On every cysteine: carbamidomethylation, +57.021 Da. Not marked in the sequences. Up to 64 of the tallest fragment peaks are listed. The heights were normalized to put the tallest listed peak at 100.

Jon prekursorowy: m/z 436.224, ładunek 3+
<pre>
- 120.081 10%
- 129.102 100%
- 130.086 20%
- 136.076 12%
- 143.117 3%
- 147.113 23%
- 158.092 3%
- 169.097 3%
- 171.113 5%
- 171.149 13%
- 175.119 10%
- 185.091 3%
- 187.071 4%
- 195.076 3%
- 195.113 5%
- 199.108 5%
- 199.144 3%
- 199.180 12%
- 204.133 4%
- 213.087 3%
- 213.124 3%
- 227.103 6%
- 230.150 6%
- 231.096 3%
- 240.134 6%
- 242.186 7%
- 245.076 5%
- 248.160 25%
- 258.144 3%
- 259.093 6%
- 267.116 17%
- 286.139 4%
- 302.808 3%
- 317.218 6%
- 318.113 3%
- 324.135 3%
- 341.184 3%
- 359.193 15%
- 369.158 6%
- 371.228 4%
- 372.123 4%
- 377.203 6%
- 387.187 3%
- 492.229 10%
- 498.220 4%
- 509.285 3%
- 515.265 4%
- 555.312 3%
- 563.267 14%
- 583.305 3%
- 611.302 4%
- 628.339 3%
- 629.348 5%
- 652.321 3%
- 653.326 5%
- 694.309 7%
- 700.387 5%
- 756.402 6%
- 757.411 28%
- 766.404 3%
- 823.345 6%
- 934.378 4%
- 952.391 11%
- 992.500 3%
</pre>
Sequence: ILKEEMADETK, 99%
Mods: none | Elemental formula: C55H95N13O21S | Theoretical neutral mass: 1305.6486 Da | Matched intensity: 52% | Bonds covered: 8 of 10 | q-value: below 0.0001 | From protein: Cysteine desulfurase IscS (iscS, B4EZU8) | Residues: 258-268 | Precursor neutral mass: 1305.650 Da
Interpreted peaks: {"y1-18": 129.102, "y1-17": 130.086, "y1": 147.113, "a2": 199.180, "y2-18": 230.150, "y2": 248.160, "internal MAD": 318.113, "y3-18": 359.193, "internal LKE": 371.228, "y3": 377.203, "internal KEE": 387.187, "y4": 492.229, "y5": 563.267, "y6": 694.309, "y7": 823.345, "y8-18": 934.378, "y8": 952.391}

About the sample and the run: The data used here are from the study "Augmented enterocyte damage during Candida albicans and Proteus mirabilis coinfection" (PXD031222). Organisms in this study: Candida albicans and Proteus mirabilis HI4320. Experimental condition: strain: HI4320; medium: KBM cell culture medium; treatment: none (unconditioned medium); time: 5 h. Peptides were produced with trypsin as the protease. Instrument used: Q Exactive HF.